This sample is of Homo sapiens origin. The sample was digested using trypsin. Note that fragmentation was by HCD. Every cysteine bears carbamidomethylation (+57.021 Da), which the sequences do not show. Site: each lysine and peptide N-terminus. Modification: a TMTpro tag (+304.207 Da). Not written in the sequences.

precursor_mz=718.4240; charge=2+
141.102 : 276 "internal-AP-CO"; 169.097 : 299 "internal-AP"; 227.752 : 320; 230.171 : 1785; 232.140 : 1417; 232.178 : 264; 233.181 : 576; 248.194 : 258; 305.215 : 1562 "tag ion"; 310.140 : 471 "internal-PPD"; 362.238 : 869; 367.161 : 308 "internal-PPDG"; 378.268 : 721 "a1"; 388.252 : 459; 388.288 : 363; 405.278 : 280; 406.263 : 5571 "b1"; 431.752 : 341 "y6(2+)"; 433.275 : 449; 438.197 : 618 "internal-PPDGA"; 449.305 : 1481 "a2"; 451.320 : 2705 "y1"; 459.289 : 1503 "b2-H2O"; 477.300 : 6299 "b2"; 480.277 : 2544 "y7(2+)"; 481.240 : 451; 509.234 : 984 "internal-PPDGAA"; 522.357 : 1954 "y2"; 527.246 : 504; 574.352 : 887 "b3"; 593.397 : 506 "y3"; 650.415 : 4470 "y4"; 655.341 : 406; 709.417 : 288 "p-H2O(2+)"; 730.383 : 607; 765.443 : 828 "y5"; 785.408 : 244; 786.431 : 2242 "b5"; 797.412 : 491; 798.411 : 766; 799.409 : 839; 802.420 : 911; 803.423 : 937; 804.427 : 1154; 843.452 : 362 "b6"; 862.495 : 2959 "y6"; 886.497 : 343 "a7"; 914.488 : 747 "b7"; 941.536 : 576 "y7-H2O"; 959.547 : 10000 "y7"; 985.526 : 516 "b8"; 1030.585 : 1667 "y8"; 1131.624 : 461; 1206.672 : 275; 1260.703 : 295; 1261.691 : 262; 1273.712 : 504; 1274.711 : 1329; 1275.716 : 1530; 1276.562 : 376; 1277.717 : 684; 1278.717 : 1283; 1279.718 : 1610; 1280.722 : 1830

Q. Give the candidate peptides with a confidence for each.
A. TAPPDGAAK (prob. 0.99)